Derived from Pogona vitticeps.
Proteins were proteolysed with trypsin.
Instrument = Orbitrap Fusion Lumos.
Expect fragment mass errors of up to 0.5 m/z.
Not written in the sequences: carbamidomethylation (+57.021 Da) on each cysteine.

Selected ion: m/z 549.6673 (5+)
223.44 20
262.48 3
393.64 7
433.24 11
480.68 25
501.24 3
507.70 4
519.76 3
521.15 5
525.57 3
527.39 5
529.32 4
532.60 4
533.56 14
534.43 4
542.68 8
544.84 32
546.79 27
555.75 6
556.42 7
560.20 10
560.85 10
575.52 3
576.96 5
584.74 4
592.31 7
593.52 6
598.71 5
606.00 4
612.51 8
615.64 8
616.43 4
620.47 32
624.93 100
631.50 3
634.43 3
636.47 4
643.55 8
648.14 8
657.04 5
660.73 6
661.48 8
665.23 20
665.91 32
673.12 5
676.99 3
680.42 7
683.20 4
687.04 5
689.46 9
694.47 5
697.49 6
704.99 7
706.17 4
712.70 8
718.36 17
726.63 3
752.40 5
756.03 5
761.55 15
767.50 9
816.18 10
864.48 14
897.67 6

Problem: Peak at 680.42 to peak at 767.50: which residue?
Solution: The spacing comes out at 87.08. That corresponds to serine (S), residue mass 87.03.

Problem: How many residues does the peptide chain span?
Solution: The peptide has 24 residues.

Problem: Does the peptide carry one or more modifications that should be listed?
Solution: No, none to report.

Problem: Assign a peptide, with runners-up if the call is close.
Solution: SYERESMERPQKGSSKPSSLSMSR
How sure: 0.99

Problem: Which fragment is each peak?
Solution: 665.23 = b5 or y18+++, 718.36 = b19+++, 761.55 = b12++, 864.48 = y8, 767.50 = y7, 689.46 = b18+++, 612.51 = y12++, 680.42 = y6, 752.40 = b6

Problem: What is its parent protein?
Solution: Protein bassoon isoform X1 (BSN, A0ABM5FKL8), residues 3530 to 3553.

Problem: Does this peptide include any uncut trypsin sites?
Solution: It contains 2, located after R4 and K12.

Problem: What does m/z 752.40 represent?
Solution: m/z 752.40 is identified as b6, representing the first 6 residues (SYERES), charge 1+.